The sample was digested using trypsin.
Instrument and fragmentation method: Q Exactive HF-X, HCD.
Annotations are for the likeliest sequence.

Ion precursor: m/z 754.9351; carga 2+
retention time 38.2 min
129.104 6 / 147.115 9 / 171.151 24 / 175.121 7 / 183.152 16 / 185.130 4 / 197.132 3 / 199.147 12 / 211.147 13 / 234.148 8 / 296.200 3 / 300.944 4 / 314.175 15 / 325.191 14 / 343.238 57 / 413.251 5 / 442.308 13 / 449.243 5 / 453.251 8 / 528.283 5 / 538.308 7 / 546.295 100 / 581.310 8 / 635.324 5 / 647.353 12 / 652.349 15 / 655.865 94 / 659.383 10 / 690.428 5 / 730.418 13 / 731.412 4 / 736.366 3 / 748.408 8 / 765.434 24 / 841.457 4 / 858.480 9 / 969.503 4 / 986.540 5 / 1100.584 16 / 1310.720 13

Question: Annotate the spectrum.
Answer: 147.12 [y1 +K] | 234.15 [y2 +S] | 449.24 [y4 +SQ] | 546.30 [y5 +P] | 659.38 [y6 +I] | 730.42 [y7 +A] | 858.48 [y8 +Q] | 986.54 [y9 +Q] | 1100.58 [y10 +N] | 1310.72 [y12 +PL] | 655.87 [y12++] | 199.15 [b2 +VV] | 296.20 [b3 +P] | 129.10 [y1-H2O] | 528.28 [y5-H2O] | 841.46 [y8-NH3] | 647.35 [y12-NH3++] | 171.15 [a2] | 183.15 [internal PL-CO] | 185.13 [internal AI] | 197.13 [internal VP] | 211.15 [internal PL] | 325.19 [internal PLN] | 453.25 [internal PLNQ] | 581.31 [internal PLNQQ] | 652.35 [internal PLNQQA]

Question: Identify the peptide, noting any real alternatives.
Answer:
1. VVPLNQQAIPSQSK: 99%

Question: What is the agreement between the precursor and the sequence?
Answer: Theoretical m/z = 754.9252, thus error = +13.1 ppm.

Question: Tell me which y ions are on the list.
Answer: y1, y2, y4, y5, y6, y7, y8, y9, y10 and y12.

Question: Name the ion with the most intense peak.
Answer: The signal at m/z 546.295 corresponds to y5, namely the last 5 residues (PSQSK), charge 1+.

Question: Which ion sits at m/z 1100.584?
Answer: m/z 1100.584 = y10; the last 10 residues (NQQAIPSQSK), charge 1+.